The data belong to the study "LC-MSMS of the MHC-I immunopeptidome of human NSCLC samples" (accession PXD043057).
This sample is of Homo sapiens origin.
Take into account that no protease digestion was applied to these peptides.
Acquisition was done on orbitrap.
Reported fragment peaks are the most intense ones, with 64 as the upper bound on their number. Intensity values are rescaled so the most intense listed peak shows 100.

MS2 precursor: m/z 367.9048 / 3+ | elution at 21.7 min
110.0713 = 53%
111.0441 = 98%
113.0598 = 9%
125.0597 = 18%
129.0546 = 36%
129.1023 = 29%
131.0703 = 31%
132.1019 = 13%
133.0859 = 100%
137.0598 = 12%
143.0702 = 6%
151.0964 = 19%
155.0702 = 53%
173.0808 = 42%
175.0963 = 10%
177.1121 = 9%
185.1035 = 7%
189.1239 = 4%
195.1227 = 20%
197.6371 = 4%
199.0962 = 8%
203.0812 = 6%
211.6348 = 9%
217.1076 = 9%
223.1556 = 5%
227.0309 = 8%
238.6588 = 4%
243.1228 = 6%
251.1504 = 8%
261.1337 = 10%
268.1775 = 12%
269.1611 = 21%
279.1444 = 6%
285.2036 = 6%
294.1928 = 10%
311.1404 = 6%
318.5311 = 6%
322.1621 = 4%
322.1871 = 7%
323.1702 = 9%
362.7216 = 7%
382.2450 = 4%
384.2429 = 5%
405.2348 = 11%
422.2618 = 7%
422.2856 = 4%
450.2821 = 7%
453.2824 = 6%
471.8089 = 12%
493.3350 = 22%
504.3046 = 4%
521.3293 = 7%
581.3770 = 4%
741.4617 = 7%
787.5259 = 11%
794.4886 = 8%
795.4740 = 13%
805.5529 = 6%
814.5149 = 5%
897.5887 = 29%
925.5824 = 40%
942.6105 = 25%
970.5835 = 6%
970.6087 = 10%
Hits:
1) KRHVKALHL: 99%
Modified residues: none | Elemental formula: C50H88N18O10 | Calculated monoisotopic mass: 1100.6931 Da | Mass error: -0.5 ppm | Species: Homo sapiens | Measured neutral mass: 1100.693 Da
Peak identities:
132.10 → y1
269.16 → y2
382.25 → y3
453.28 → y4
581.38 → y5
285.20 → b2
422.26 → b3
211.63 → b3++
521.33 → b4
970.61 → b8
251.15 → y2-H2O
268.18 → b2-NH3
405.23 → b3-NH3
504.30 → b4-NH3
493.34 → a4
942.61 → a8
110.07 → H immonium